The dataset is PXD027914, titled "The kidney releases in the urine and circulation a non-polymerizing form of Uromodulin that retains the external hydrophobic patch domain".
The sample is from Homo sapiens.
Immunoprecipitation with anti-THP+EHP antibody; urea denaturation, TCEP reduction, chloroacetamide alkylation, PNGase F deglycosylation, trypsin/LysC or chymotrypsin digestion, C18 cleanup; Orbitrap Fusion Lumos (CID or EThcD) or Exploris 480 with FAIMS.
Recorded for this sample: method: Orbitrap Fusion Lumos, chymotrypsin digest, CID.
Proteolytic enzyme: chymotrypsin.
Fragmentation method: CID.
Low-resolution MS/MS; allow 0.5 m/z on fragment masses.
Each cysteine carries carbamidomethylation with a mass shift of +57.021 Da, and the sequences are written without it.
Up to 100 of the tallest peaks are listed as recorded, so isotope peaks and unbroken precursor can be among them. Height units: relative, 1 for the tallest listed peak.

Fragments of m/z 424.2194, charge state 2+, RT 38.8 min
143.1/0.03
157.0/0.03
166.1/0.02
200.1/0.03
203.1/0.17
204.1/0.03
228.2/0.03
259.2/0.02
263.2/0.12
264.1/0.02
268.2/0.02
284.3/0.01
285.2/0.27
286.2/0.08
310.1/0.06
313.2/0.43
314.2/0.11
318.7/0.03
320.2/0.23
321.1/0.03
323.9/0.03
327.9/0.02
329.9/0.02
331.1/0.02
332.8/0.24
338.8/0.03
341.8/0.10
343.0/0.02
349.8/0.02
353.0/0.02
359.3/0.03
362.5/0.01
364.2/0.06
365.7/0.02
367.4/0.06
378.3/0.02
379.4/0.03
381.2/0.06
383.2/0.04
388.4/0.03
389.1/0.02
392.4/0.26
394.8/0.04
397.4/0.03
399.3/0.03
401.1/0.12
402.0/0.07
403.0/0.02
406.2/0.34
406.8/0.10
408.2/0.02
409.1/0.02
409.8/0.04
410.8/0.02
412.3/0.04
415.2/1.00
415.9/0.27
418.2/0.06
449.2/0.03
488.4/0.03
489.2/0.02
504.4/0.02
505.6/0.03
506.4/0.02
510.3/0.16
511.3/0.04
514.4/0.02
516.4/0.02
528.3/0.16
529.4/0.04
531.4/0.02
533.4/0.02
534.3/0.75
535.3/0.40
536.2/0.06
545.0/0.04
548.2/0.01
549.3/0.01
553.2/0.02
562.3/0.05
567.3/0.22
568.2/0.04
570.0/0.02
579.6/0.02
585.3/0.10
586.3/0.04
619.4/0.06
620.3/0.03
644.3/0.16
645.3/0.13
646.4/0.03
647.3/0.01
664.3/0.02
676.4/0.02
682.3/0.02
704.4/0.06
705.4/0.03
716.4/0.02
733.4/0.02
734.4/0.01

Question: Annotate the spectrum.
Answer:
mz,ion
166.1,y1 +F
263.2,y2 +P
320.2,y3 +G
449.2,y4 +E
562.3,y5 +L
399.3,b3 +ERL
528.3,b4 +E
585.3,b5 +G
341.8,b6(2+) +P
268.2,b2-H2O
381.2,b3-H2O
510.3,b4-H2O
567.3,b5-H2O
415.2,p-H2O(2+)
529.4,b4+i
586.3,b5+i

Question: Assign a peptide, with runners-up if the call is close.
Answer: {"ERLEGPF": "99%"}

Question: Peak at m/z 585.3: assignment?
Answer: m/z 585.3 is b5: the first 5 residues (ERLEG), charge 1+.

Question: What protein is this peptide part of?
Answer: Glypican-4 (GPC4, O75487), residues 300 to 306 (other genes whose proteins hold it: 1).

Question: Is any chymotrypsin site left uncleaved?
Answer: 1, located after L3.